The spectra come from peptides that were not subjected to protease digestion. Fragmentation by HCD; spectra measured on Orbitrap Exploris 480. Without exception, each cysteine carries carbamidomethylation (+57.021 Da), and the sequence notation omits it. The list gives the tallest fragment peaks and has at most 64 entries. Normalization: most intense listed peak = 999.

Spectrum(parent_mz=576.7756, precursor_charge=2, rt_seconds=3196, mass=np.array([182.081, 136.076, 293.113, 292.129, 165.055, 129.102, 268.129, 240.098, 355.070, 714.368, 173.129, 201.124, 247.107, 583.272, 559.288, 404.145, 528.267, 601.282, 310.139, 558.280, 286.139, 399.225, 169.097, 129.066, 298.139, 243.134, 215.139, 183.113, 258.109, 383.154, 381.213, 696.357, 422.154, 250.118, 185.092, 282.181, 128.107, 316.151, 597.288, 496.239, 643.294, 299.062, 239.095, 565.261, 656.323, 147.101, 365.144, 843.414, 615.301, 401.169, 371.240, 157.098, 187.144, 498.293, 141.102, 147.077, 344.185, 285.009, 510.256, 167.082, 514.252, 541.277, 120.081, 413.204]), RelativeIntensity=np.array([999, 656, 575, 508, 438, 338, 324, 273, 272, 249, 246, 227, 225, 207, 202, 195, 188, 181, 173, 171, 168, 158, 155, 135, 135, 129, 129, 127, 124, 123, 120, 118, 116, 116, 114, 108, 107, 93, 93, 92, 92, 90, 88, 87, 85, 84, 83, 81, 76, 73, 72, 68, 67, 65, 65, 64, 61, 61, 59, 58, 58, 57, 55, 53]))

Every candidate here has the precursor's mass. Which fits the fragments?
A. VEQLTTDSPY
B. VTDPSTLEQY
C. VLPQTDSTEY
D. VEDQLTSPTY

B: VTDPSTLEQY. Counting the matched b and y ions gives 1 for A, 8 for B, 1 for C and 1 for D.

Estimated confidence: 99%
Labelled peaks:
182.08,y_1
136.08,Imm-Y
293.11,y_2-NH3
292.13,y_2-H2O
268.13,int(PST-H2O)
714.37,b_7
173.13,a_2
201.12,b_2
583.27,b_6-H2O
528.27,int(PSTLE)
601.28,b_6
310.14,y_2
286.14,int(PST)
399.23,int(PSTL)
298.14,b_3-H2O
183.11,b_2-H2O
696.36,b_7-H2O
422.15,y_3-NH3
316.15,b_3
656.32,int(PSTLEQ)
843.41,b_8
401.17,int(TDPS)
344.19,int(TLE)
413.20,b_4